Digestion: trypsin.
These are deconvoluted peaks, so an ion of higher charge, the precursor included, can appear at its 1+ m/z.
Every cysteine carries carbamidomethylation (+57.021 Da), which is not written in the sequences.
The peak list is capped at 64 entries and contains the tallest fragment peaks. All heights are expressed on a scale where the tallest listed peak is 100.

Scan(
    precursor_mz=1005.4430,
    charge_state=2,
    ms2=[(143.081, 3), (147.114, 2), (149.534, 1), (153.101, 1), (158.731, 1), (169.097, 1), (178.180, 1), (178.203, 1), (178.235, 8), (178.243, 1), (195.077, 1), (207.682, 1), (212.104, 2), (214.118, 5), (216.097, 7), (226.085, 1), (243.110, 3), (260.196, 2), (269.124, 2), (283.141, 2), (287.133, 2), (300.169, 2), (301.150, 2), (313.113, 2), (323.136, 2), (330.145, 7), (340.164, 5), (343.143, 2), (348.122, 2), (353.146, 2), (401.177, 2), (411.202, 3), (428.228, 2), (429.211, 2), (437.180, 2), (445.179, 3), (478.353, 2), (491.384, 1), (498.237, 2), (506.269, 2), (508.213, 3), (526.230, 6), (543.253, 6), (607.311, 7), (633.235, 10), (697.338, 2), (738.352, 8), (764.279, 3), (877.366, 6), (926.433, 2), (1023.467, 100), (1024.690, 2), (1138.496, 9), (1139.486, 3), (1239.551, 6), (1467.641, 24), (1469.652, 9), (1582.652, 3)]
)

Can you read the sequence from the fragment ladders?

The precursor, m/z 1005.4430 with charge state 2+, has neutral mass 2008.871 Da.

Reading the y ions from the C-terminus, with water plus a proton (19.018) as the start:
y1 147.114: +128.096 = K
y2 260.196: +113.082 = L/I
y4 506.269: +246.073 = perhaps D + M (order unknown)
y5 607.311: +101.042 = T
y6 738.352: +131.041 = M
y? 1023.467: +285.115 = a gap, left open
y? 1138.496: +115.029 = D
y? 1239.551: +101.055 = T
y? 1467.641: +228.090 = perhaps M + P, or N + N (order unknown)
From the final y ion to the whole peptide (MH+): 542.24 = a gap, left open

Reading from the N-terminal end, the b series starts at a proton (1.007):
b2 143.081: +142.074 = maybe A + A
b3 214.118: +71.037 = A
b4 301.150: +87.032 = S
b5 429.211: +128.061 = Q
b6 543.253: +114.042 = N

These steps get as far as <142.074>ASQN<228.090>TD<285.115>MT<246.073>LK, leaving the gaps open. Each L may be isoleucine.

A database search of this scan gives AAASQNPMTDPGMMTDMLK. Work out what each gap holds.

Gap 142.074 -> AA (142.074)
Gap 228.090 -> PM (228.093)
Gap 285.115 -> PGM (285.115)
Gap 246.073 -> DM (246.067)
The whole peptide comes to 2008.873 Da, against 2008.871 measured.

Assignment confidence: 99%
Matched peaks: 143.081 b2, 147.114 y1, 212.104 internal NP, 214.118 b3, 216.097 internal SQ, 243.110 internal QN, 260.196 y2, 269.124 internal ASQ-H2O, 283.141 b4-H2O, 287.133 internal ASQ, 301.150 b4, 340.164 internal QNP, 343.143 internal NPM, 348.122 internal MTD, 401.177 internal ASQN, 411.202 b5-H2O, 429.211 b5, 506.269 y4, 526.230 b6-NH3, 543.253 b6, 607.311 y5, 633.235 internal PGMMTD, 738.352 y6, 1023.467 y9, 1138.496 y10, 1239.551 y11, 1467.641 y13